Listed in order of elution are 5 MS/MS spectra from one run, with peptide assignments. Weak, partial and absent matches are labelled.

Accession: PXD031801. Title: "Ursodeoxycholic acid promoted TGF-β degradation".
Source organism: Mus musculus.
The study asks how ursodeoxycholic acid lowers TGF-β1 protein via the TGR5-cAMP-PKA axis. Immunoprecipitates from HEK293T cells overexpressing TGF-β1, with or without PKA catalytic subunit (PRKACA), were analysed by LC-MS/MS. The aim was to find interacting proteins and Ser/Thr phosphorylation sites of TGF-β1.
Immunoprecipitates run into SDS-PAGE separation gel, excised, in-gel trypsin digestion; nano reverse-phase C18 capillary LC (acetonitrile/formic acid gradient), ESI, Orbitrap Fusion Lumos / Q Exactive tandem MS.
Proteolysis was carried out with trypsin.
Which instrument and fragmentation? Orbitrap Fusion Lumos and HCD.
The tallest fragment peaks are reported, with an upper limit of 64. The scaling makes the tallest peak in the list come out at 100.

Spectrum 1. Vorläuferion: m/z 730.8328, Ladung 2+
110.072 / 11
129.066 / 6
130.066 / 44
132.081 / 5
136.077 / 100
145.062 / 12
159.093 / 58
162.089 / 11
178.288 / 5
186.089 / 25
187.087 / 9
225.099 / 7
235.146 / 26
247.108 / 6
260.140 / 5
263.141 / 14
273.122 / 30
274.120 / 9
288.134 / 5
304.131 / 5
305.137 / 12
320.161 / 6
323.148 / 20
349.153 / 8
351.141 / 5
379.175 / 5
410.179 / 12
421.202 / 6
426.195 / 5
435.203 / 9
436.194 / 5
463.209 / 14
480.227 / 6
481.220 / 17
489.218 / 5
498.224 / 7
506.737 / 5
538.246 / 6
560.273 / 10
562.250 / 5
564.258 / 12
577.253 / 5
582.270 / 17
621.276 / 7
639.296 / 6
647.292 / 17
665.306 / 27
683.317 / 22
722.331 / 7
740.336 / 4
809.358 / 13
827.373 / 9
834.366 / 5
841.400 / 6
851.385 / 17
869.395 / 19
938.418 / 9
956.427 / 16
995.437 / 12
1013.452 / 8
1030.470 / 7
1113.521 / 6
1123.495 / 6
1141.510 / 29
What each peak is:
  1141.510 y10+
  320.161 b3+ +YGV
  722.331 b7+
  869.395 b8+ +F
  956.427 b9+ +S
  1123.495 y10-H2O+
  562.250 y10-H2O++
  851.385 b8-H2O+
  938.418 b9-H2O+
  841.400 a8+
  136.077 immonium Y
Candidate sequences:
#1 YGVAC[+58.0055]VAFSPNM[+15.9949]K, probability 90%
Source protein: WD repeat-containing protein 62 (Wdr62, Q3U3T8); Position in protein: 156-168; Protein's organism: Mus musculus

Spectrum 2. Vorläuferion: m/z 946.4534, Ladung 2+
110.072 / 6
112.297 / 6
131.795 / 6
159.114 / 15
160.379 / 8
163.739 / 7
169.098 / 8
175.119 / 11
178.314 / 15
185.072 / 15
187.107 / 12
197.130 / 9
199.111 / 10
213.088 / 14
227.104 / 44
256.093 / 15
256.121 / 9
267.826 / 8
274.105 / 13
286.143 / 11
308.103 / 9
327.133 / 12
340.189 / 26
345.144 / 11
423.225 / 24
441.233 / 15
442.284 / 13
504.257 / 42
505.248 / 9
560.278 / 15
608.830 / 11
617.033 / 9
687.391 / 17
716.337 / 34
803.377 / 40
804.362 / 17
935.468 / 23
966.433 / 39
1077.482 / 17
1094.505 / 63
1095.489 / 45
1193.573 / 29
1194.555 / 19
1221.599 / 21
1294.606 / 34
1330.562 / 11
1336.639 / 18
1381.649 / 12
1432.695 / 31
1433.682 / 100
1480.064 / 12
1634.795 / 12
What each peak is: no ion series assigned
Candidate sequences: none found

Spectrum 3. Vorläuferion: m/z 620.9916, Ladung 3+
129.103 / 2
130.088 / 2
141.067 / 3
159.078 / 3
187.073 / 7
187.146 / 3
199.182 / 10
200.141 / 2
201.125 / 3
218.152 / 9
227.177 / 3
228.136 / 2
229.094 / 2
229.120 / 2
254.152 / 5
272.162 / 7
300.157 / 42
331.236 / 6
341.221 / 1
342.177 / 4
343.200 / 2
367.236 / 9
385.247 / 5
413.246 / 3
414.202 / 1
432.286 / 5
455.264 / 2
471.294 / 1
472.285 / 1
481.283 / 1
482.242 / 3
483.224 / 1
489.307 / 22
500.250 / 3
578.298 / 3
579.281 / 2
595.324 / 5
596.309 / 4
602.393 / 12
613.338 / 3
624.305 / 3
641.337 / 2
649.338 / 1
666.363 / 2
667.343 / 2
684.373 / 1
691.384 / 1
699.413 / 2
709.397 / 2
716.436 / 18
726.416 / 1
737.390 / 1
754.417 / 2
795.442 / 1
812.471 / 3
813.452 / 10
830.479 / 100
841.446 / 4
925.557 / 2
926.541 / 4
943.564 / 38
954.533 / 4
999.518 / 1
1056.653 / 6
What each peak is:
  229.120 b2+ +ID
  300.157 b3+ +A
  413.246 b4+ +L
  999.518 b9+
  578.298 b10++ +R
  201.125 a2+
  272.162 a3+
  385.247 a4+
Candidate sequences:
#1 IDALNTEELRTLC[+58.0055]RR, probability 80%
Another precursor seems to contribute: ADLINNLGTIAK, charge 2, m/z 621.86; its peaks: b2+ 187.073, y2+ 218.152, y3+ 331.236, y4+ 432.286, y5+ 489.307, y6+ 602.393, y7+ 716.436, b7+ 754.417, y8+ 830.479, y9+ 943.564, y10+ 1056.653

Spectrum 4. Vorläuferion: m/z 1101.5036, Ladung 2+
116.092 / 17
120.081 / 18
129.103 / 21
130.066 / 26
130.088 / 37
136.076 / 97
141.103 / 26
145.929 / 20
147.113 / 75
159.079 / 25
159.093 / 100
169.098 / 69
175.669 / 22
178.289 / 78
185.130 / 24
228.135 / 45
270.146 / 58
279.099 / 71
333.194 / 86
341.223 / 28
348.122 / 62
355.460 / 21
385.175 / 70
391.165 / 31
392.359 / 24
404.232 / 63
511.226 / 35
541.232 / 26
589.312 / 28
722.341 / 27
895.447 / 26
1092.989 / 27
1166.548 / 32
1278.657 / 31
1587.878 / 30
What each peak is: no ion series assigned
Candidate sequences: unknown

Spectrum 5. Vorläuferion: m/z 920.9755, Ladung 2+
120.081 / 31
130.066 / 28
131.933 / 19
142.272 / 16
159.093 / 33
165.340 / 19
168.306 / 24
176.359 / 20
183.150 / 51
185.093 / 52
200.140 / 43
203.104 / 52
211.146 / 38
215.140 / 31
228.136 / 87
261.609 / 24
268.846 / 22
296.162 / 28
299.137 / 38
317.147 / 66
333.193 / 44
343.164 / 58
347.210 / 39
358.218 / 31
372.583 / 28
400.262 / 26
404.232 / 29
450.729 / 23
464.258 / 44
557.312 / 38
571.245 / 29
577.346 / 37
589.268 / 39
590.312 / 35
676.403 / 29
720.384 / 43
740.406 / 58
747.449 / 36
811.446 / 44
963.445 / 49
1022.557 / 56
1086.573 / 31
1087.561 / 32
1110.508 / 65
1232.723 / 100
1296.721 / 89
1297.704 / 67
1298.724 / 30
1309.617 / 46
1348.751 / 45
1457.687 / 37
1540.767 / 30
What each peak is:
  464.258 y4+
  577.346 y5+ +I
  740.406 y6+ +Y
  811.446 y7+ +A
  1086.573 y9+ +FQ
  1296.721 y11+ +PI
  203.104 b2+ +TT
  317.147 b3+ +N
  747.449 y7-CH4SO+
  185.093 b2-H2O+
  299.137 b3-H2O+
  343.164 NLD internal
  358.218 PIF internal
  557.312 PIFQA internal
  120.081 immonium F
Candidate sequences:
#1 TTNLDPIFQAYIGM[+15.9949]LK, probability 99%
PTMs: oxidation on M14; Mass error: -4.1 ppm; Matched intensity: 33%; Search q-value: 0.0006; Source protein: Keratin, type II cytoskeletal 2 epidermal (Krt2, Q3TTY5); Position in protein: 243-258; Protein's organism: Mus musculus; Order not shown by the fragments: L4-D5, P6-I7, F8-Q9, G13-K16